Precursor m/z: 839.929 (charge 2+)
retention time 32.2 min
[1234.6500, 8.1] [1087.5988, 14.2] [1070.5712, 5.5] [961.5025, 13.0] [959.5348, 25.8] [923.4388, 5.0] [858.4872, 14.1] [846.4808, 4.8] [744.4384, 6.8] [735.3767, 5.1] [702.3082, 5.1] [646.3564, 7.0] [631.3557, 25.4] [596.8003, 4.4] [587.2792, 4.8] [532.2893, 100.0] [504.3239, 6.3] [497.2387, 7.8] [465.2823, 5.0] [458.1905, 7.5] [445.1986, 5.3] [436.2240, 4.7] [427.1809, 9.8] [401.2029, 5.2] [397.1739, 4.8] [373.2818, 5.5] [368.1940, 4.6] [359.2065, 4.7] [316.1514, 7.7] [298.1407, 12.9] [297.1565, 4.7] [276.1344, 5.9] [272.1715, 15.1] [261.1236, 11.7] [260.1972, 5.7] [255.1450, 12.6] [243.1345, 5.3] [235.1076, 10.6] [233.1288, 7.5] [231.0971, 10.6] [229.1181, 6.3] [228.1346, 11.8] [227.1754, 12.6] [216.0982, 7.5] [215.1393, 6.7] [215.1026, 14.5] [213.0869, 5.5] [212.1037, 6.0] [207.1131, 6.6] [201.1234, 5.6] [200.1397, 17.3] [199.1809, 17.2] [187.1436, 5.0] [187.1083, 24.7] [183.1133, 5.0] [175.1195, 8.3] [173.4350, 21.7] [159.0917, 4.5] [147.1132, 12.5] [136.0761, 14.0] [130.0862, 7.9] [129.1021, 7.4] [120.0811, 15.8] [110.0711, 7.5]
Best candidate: DVTEFQTNLVPYPR
P(correct): 99%
PTMs: none
Intensity explained: 64%
Precursor neutral mass: 1677.843 Da
Specificity: one end was not made by the enzyme
Residues the ladder does not order: D1-V2, P11-Y12
Peaks accounted for:
ion	m/z
y1 +R	175.12
y2 +P	272.17
y4 +PY	532.29
y5 +V	631.36
y6 +L	744.44
y7 +N	858.49
y8 +T	959.53
y9 +Q	1087.60
y10 +F	1234.65
b2 +DV	215.10
b3 +T	316.15
b4 +E	445.20
y2-17	255.15
y9-17	1070.57
b3-18	298.14
b4-18	427.18
b6-18	702.31
a2	187.11
internal-VT-18	183.11
internal-NL-28	200.14
internal-VT	201.12
internal-TE-18	213.09
internal-TN	216.10
internal-NL	228.13
internal-TE	231.10
internal-PY-28	233.13
internal-PY	261.12
internal-FQ	276.13
immonium F	120.08
immonium Y	136.08

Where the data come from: The sample analysed here came from Arabidopsis thaliana. Enzyme used for proteolysis: trypsin. Spectra from Q Exactive, fragmentation method HCD.